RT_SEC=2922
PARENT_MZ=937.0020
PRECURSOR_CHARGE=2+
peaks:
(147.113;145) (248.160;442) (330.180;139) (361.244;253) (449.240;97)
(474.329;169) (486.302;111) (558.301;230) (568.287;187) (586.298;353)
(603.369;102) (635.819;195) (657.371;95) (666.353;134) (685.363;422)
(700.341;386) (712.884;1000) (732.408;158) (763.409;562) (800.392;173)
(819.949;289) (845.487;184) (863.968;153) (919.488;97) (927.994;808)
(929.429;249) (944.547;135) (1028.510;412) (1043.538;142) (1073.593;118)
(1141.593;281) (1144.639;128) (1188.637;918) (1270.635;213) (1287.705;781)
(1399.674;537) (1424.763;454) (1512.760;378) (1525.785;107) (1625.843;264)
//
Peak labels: {"y1 +K": 147.113, "y2 +T": 248.160, "y3 +L": 361.244, "y4 +L": 474.329, "y5 +E": 603.369, "y6 +E": 732.408, "y10": 1188.637, "y11 +V": 1287.705, "y12 +H": 1424.763, "y12(2+)": 712.884, "y13(2+) +T": 763.409, "y14(2+) +L": 819.949, "b4": 449.240, "b5 +H": 586.298, "b6 +V": 685.363, "b7 +D": 800.392, "b8 +E": 929.429, "b9 +V": 1028.510, "b10 +I": 1141.593, "b11 +E": 1270.635, "b11(2+)": 635.819, "b12 +E": 1399.674, "b12(2+)": 700.341, "b13 +L": 1512.760, "b14 +L": 1625.843, "b3-18": 330.180, "b5-18": 568.287, "a5": 558.301, "a6": 657.371, "precursor-18(2+)": 927.994}
Interpretation: FSLTHVDEVIEELLTK 99%
PTMs: none; Calculated monoisotopic mass: 1871.9880 Da; Share of listed intensity explained: 89%; Order not fixed by the main ion series: F1-S2

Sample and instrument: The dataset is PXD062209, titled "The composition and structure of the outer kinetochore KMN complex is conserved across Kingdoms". Source organism: Arabidopsis thaliana. Sample details: material: cell suspension culture; extract: GSrhino affinity purification, on-bead digest. The peptides come from proteins digested with trypsin. Instrument | Q Exactive.